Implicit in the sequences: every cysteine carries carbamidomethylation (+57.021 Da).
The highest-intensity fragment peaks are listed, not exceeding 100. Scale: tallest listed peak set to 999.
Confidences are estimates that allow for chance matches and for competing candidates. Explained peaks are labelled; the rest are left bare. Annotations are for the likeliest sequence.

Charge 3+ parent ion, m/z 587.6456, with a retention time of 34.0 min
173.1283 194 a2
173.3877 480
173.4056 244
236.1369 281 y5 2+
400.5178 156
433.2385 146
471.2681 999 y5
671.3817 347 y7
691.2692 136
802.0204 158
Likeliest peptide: SINAM[Oxidation]LTETISIPGAAR (0.60); or none of these (0.40)
Observed mass: 1759.915 Da

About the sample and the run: The sample derives from Ferrimicrobium acidiphilum DSM 19497. The sample: run type: fraction series; strain: DSM 19497; material: cells; fraction: basic reverse phase fraction 12. Enzyme used for proteolysis: trypsin. Data were collected with HCD fragmentation on Orbitrap Fusion.